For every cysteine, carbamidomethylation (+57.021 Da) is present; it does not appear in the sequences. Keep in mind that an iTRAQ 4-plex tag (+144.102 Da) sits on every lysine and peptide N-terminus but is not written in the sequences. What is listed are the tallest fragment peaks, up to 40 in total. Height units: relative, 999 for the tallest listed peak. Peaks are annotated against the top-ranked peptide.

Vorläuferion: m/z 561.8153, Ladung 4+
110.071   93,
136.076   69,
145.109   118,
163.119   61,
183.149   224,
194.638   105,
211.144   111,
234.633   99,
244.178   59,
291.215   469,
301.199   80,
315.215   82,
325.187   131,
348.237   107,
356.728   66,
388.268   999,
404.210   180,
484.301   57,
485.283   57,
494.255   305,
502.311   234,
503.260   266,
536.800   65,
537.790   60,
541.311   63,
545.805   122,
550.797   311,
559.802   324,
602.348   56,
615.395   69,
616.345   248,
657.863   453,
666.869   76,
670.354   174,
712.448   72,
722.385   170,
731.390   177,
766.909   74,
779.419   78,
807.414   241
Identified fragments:
- 110.071: immonium H
- 145.109: tag ion
- 183.149: internal PL-CO
- 194.638: y2++
- 211.144: internal PL
- 244.178: b1
- 291.215: y1
- 315.215: b2
- 325.187: internal PLN
- 356.728: y5++
- 388.268: y2
- 404.210: b6++
- 484.301: y3-H2O
- 485.283: y3-NH3
- 494.255: b8-H2O++
- 502.311: y3
- 503.260: b8++
- 541.311: b4
- 550.797: b9-H2O++
- 559.802: b9++
- 615.395: y4
- 616.345: b10++
- 657.863: b11-H2O++
- 666.869: b11++
- 670.354: b5
- 712.448: y5
- 722.385: b12-H2O++
- 731.390: b12++
- 766.909: b13++
- 779.419: a6
- 807.414: b6
Suggested sequence: VAPEEHPTLLTEAPLNPK
Estimated probability: 99%
Also possible: -
Modified residues: only the fixed ones | Molecular formula: C96[13C]6H166N24[15N]2O30 | Calculated mass: 2243.2405 Da | Precursor mass error: -3.7 ppm | Share of listed intensity explained: 89% | Observed mass: 2243.232 Da | Order not fixed by the main ion series: P3-E4, P7-T8

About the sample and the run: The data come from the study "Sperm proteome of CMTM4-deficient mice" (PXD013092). The origin of the sample is Mus musculus. The sample: material: sperm; itraq mix: Cmtm4 knockout and wild type. The digestion used trypsin. Spectra were acquired on Q Exactive.